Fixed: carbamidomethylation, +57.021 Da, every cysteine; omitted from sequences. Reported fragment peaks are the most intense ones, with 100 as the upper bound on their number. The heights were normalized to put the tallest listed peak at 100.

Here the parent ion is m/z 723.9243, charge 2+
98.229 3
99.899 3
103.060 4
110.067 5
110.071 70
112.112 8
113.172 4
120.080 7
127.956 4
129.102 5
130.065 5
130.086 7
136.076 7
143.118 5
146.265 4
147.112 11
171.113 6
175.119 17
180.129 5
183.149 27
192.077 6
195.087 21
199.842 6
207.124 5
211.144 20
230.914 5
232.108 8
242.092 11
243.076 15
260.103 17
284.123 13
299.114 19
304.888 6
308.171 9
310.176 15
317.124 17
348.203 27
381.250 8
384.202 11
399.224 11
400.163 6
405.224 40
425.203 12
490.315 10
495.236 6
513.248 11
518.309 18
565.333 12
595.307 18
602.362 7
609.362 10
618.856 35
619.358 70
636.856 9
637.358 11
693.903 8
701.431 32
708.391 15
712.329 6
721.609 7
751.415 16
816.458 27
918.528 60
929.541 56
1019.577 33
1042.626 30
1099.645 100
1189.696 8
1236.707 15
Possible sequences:
1. [+26.0157]-LAHGIIDVNSLLR - high
PTMs: an acetaldehyde adduct on the N-terminus | Mass error: -1.0 ppm | Matched intensity: 52% | Bond coverage: 8 of 12 | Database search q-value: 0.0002 | Neutral mass: 1445.834 Da | Residues the ladder does not order: L1-A2, N9-L12
Explained peaks:
* 175.119 = y1
* 602.362 = y5
* 701.431 = y6
* 816.458 = y7
* 929.541 = y8
* 1042.626 = y9
* 1099.645 = y10
* 1236.707 = y11
* 618.856 = y11 2+
* 211.144 = b2
* 348.203 = b3
* 405.224 = b4
* 518.309 = b5
* 112.112 = a1
* 183.149 = a2
* 490.315 = a5
* 143.118 = internal GI-CO
* 171.113 = internal GI
* 195.087 = internal HG
* 308.171 = internal HGI
* 399.224 = internal GIID
* 110.071 = imm H

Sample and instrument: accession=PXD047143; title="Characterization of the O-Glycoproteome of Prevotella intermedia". Sample: Prevotella intermedia ATCC 25611 = DSM 20706. Proteins were cut into peptides with trypsin. Which instrument? Orbitrap Fusion Lumos.